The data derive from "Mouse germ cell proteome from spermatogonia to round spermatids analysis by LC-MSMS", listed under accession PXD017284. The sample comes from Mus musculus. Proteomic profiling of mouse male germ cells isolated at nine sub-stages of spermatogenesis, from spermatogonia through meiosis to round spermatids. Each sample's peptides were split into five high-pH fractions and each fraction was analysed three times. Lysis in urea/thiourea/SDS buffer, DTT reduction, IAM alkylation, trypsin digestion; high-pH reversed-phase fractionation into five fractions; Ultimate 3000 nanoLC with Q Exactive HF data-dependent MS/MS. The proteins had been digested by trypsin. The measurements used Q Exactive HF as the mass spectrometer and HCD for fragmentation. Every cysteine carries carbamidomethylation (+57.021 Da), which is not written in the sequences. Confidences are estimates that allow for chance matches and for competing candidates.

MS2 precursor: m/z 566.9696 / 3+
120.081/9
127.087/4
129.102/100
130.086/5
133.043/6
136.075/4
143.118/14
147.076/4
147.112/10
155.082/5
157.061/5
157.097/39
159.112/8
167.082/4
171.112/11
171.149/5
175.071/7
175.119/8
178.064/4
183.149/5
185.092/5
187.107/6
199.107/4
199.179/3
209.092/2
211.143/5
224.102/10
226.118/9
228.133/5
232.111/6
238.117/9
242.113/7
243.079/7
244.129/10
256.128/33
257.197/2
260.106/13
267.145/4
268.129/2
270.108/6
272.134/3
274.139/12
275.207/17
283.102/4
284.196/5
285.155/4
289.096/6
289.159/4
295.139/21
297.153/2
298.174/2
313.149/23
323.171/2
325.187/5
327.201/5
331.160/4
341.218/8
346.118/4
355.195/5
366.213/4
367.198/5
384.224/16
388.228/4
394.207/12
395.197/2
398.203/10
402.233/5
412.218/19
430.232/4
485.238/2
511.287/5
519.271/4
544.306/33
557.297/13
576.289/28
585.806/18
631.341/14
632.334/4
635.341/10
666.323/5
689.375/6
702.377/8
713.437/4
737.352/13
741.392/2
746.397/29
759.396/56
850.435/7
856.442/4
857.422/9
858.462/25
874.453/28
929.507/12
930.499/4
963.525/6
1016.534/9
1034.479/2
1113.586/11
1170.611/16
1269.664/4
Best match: GVSSVVGPSAVGASPGDKK (prob. 0.99)
Modifications: none | Precursor error: -4.6 ppm | Bonds covered: 15 of 18 | Protein match: DIS3-like exonuclease 2 (Dis3l2, Q8CI75) | Residues: 18-36 | Protein's organism: Mus musculus | Observed mass: 1697.887 Da
Interpreted peaks: 129.10 is a2, 759.40 is y8, 157.10 is b2, 544.31 is y5, 256.13 is PSA internal, 858.46 is y9, 313.15 is b4-H2O, 412.22 is b5-H2O, 585.81 is y13++, 275.21 is y2, 1170.61 is y13, 143.12 is AV-CO internal, 631.34 is y6, 557.30 is y12++, 929.51 is y10, 274.14 is VSS internal, 171.11 is AV internal, 1113.59 is y12, 398.20 is PGDK internal, 147.11 is y1, 244.13 is b3, 224.10 is GPS-H2O internal, 635.34 is y14++, 1016.53 is y11, 226.12 is b3-H2O, 238.12 is PSA-H2O internal, 702.38 is y7, 175.07 is SS internal, 242.11 is GPS internal, 187.11 is y3-NH3++, 270.11 is PGD internal, 155.08 is GP internal, 130.09 is y1-NH3, 355.20 is PSAV internal, 228.13 is AVG internal, 185.09 is PS internal, 402.23 is a5, 157.06 is SS-H2O internal, 511.29 is b6-H2O, 127.09 is GP-CO internal, 331.16 is b4, 430.23 is b5, 147.08 is SS-CO internal, 167.08 is PS-H2O internal, 1269.66 is y14, 257.20 is y2-H2O, 741.39 is y8-H2O